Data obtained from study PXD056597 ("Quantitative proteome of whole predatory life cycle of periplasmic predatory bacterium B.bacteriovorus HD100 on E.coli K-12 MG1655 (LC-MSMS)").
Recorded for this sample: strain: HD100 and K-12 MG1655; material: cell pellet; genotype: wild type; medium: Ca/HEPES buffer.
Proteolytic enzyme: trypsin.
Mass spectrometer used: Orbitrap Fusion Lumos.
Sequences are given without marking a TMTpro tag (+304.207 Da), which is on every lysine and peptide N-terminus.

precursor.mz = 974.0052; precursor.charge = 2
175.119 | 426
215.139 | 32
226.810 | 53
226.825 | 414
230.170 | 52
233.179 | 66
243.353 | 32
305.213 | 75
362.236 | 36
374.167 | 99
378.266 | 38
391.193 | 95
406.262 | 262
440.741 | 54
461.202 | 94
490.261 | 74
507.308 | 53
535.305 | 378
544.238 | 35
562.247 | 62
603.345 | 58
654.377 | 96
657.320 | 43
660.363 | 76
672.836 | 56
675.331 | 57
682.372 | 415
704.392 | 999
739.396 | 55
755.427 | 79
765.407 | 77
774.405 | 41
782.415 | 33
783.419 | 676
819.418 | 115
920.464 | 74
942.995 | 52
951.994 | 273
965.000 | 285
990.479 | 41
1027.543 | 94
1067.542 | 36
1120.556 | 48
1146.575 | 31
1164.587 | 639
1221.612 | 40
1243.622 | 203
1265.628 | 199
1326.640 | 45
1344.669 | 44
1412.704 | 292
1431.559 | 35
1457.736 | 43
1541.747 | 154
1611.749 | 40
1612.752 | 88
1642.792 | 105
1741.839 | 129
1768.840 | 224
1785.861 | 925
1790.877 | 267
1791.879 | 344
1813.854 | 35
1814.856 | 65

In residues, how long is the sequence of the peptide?
14 amino acid residues.

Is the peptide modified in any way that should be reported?
Nope.

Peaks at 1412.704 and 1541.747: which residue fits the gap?
Gap 129.043: glutamate (E), residue mass 129.043.

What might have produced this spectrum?
TEFTPFTDTLVTDR
How sure: almost certain

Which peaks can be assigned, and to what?
175.119: y1
215.139: int(TL)
305.213: intact tag
374.167: y3-NH3
378.266: a1
391.193: y3
406.262: b1
461.202: int(PFTD)
490.261: y4
507.308: a2
535.305: b2
562.247: int(PFTDT)
603.345: y5
654.377: a3
675.331: int(PFTDTL)
682.372: b3
704.392: y6
755.427: a4
765.407: b4-H2O
783.419: b4
819.418: y7
920.464: y8
965.000: parent-H2O²⁺
1027.543: b6
1067.542: y9
1146.575: y10-H2O
1164.587: y10
1243.622: b8
1265.628: y11
1326.640: b9-H2O
1344.669: b9
1412.704: y12
1457.736: b10
1541.747: y13